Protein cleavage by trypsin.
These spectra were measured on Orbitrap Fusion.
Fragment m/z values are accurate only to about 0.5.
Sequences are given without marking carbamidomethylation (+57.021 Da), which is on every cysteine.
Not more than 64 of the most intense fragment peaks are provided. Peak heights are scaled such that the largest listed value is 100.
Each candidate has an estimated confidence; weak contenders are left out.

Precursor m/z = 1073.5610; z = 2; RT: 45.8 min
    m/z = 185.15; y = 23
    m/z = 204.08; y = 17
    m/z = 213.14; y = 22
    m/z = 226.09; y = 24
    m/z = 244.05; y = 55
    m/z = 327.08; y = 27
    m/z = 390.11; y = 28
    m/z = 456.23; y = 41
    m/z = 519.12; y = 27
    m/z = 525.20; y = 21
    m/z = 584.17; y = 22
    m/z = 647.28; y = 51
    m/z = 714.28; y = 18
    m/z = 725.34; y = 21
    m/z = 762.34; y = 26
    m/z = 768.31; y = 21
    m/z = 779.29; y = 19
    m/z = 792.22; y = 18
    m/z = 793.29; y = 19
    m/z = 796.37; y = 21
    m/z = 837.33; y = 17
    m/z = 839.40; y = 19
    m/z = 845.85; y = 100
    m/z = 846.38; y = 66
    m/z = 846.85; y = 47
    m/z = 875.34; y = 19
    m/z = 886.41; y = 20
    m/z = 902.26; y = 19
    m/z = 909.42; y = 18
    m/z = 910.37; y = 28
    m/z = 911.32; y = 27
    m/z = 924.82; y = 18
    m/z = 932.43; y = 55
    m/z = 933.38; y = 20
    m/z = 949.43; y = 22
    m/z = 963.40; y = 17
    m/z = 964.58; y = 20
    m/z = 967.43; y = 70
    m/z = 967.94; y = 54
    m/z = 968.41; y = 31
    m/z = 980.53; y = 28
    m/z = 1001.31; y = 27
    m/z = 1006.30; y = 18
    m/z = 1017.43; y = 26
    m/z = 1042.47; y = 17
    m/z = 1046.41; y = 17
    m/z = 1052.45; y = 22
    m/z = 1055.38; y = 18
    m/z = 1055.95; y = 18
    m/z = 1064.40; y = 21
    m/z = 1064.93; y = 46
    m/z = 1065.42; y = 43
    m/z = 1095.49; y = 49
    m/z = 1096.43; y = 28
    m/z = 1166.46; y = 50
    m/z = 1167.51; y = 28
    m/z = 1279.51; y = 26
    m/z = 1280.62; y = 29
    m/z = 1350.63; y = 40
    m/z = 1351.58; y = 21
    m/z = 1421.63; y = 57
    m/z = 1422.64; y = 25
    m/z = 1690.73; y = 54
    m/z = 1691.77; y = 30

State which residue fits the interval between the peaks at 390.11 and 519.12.
The two peaks differ by 129.01; this matches glutamate (E), residue mass 129.04.

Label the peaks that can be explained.
390.11 [y3 +NEK], 519.12 [y4 +E], 647.28 [y5 +K], 762.34 [y6 +D], 875.34 [y7 +L], 932.43 [y8 +G], 1095.49 [y9 +Y], 1166.46 [y10 +A], 1279.51 [y11 +L], 1350.63 [y12 +A], 1421.63 [y13 +A], 1690.73 [y16 +PTA], 845.85 [y16²⁺], 910.37 [y17²⁺ +E], 967.43 [y18²⁺ +N], 1017.43 [y19²⁺ +V], 213.14 [b2 +IV], 327.08 [b3 +N], 456.23 [b4 +E], 725.34 [b7 +PTA], 796.37 [b8 +A], 980.53 [b10 +AL], 779.29 [b8-NH3], 963.40 [b10-NH3], 185.15 [a2], 525.20 [a5], 768.31 [a8], 839.40 [a9], 1064.93 [prec-H2O²⁺], 1065.42 [prec-NH3²⁺], 933.38 [y8 isotope], 1096.43 [y9 isotope], 1167.51 [y10 isotope], 1351.58 [y12 isotope], 1422.64 [y13 isotope], 1691.77 [y16 isotope]

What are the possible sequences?
IVNEPTAAALAYGLDKENEK
Probability: 99%